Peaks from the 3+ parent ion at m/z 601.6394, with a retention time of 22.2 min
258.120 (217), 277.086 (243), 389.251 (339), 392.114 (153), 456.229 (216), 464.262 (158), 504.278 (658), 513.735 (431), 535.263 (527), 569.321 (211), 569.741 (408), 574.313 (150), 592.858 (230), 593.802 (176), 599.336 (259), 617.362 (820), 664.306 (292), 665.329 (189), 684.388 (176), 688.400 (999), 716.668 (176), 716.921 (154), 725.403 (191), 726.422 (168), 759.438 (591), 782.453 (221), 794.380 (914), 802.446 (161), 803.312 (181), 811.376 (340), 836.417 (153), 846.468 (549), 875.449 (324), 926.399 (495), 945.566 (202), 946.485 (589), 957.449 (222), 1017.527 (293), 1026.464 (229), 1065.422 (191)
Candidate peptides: {"ALAHASGGEYSAALDTLR": "very strong"}
Chemical formula: C77H123N23O27 | Intensity explained: 45% | Bonds covered: 8 of 17 | Observed mass: 1801.896 Da
Peak labels:
y6: 688.400
b9: 794.380
y5: 617.362
y4: 504.278
y7: 759.438
y8: 846.468
b11-H2O^2+: 513.735
y3: 389.251
b11-H2O: 1026.464
b10: 957.449
b5: 464.262
Probable co-eluting peptide: M[Oxidation]EDFESSWR [z=2] - b2 277.086, b3 392.114, y4 535.263, y5 664.306, y6 811.376, y7 926.399

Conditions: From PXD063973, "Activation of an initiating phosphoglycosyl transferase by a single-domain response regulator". The biological source of the sample is Myxococcus xanthus DK 1622. Sample conditions: strain: DK1622 background; material: cells. The enzyme used for digestion was trypsin. The mass spectrometer used was Orbitrap Exploris 480, with HCD as the fragmentation method.